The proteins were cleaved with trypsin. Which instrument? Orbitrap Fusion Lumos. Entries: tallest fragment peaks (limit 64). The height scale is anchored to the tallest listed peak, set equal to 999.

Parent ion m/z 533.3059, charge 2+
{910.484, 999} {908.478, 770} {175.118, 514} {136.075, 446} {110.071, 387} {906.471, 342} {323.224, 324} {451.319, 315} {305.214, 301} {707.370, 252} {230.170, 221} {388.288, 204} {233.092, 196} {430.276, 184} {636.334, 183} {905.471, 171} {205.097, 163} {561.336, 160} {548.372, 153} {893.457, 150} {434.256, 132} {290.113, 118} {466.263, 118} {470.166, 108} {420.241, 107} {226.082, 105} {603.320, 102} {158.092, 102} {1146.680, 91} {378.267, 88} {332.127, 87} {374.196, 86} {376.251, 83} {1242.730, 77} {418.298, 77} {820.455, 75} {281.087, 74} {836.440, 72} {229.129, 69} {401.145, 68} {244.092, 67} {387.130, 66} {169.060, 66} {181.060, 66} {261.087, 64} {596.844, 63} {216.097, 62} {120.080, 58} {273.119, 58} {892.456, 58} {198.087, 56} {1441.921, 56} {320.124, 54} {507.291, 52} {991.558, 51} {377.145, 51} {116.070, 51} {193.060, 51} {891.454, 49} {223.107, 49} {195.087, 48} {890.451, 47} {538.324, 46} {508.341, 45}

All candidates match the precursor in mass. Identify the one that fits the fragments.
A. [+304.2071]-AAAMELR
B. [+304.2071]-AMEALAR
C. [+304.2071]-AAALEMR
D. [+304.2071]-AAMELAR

Option B. b and y ion matches: 2 for A, 7 for B, 2 for C and 4 for D.

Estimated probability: 98%
Labelled peaks: 158.092 is y1-NH3; 175.118 is y1; 229.129 is y2-NH3; 305.214 is whole tag; 376.251 is b1; 430.276 is y4; 507.291 is b2; 636.334 is b3; 707.370 is b4; 820.455 is b5